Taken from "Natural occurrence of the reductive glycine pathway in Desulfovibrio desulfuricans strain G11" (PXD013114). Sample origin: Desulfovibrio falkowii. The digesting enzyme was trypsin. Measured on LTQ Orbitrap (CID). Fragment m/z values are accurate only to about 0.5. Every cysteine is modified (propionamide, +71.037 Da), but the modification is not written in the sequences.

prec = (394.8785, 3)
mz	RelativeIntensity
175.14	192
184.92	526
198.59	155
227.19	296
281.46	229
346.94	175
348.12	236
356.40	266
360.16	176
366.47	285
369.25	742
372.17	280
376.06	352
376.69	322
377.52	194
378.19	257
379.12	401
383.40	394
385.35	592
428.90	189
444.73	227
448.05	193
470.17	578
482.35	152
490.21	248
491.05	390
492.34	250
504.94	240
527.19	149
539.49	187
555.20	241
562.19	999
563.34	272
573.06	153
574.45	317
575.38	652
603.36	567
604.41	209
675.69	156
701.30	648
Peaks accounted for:
175.14	y1+
369.25	y3+
482.35	y4+
539.49	y5+
470.17	y9++
701.30	b7+
504.94	b10++
227.19	b2-NH3+
Potential peptides:
1. DKSEIAGIGHR [0.99]
Formula: C49H83N17O17
Monoisotopic mass: 1181.6153 Da
Error: -1.4 ppm
Matched intensity: 23%
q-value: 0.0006
From protein: Acetate kinase (ackA, A0ABQ0EBJ5)
Position in protein: 85-95
Order taken from the database: D1-K2, S3-A6, G9-H10